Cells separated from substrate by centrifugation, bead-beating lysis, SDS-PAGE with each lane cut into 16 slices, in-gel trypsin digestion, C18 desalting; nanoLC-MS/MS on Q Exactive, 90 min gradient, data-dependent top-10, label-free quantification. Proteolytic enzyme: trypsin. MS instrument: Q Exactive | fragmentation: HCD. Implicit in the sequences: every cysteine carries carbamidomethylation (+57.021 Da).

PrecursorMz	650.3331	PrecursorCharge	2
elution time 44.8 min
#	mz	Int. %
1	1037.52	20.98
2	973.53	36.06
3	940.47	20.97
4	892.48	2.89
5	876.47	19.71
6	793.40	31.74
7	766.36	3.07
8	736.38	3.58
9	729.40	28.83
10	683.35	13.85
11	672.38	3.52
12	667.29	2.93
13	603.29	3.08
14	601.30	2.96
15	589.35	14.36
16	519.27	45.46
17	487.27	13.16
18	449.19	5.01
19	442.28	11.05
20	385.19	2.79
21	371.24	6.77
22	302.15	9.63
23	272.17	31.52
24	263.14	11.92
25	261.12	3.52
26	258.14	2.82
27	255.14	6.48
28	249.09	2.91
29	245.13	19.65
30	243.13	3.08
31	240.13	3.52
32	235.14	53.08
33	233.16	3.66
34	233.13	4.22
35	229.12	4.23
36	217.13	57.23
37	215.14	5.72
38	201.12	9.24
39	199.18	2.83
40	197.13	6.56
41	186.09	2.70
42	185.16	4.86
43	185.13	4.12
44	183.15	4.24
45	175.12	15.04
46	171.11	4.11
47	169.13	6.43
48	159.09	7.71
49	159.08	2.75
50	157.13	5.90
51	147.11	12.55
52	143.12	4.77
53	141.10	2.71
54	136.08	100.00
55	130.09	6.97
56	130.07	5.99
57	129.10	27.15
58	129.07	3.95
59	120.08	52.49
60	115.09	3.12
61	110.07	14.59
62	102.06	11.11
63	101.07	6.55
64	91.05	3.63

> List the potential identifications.
VYPFGM(ox)FAVPR
Match confidence: firm, 99%

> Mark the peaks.
immonium F = 120.08 | immonium Y = 136.08 | internal AV-CO = 143.12 | internal VP-CO = 169.13 | internal AV = 171.11 | y1 = 175.12 | internal VP = 197.13 | internal YP-CO = 233.13 | a2 = 235.14 | b2-H2O = 245.13 | y2-NH3 = 255.14 | internal YP = 261.12 | b2 = 263.14 | y2 = 272.17 | internal PFG = 302.15 | y3 = 371.24 | y4 = 442.28 | internal PFGM(ox) = 449.19 | y9-CH4SO++ = 487.27 | y9++ = 519.27 | y5 = 589.35 | internal PFGM(ox)FA = 667.29 | y6-CH4SO = 672.38 | y7-CH4SO = 729.40 | y6 = 736.38 | y7 = 793.40 | y8-CH4SO = 876.47 | y8 = 940.47 | y9-CH4SO = 973.53 | y9 = 1037.52

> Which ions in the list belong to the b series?
b2.

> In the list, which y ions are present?
y1, y2, y3, y4, y5, y6, y7, y8 and y9.

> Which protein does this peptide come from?
Phenylacetate--CoA ligase (HA285_00505, A0A7J4MTJ9, Methanothermobacter thermautotrophicus), residues 71 to 81; it is shared, with other genes numbering 1.